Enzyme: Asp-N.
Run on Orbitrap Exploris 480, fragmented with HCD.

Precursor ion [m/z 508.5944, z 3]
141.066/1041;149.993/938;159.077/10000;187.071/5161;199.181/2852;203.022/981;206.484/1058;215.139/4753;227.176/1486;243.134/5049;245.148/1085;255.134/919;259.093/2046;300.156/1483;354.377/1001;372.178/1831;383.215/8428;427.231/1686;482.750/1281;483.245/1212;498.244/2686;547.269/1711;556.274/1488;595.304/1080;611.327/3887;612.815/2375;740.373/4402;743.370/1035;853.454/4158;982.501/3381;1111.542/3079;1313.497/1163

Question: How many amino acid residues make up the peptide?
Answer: A total of 13 residues.

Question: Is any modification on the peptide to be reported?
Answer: No modification to report.

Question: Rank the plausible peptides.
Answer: DALLEELELDHRA
Certainty: 99%
Lower-ranked matches: -

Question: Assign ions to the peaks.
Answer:
a2+: 159.077
y3+: 383.215
b2+: 187.071
int. LE: 243.134
int. LE-CO: 215.139
y6+: 740.373
y7+: 853.454
y5+: 611.327
y8+: 982.501
y9+: 1111.542
int. LL-CO: 199.181
y4+: 498.244
y10++: 612.815
int. EE: 259.093
int. LEE: 372.178
y9-H2O++: 547.269
y7++: 427.231
y9++: 556.274
int. LL: 227.176
b3+: 300.156
y8-H2O++: 482.750

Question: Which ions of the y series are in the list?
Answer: y3, y4, y5, y6, y7, y8, y9 and y10.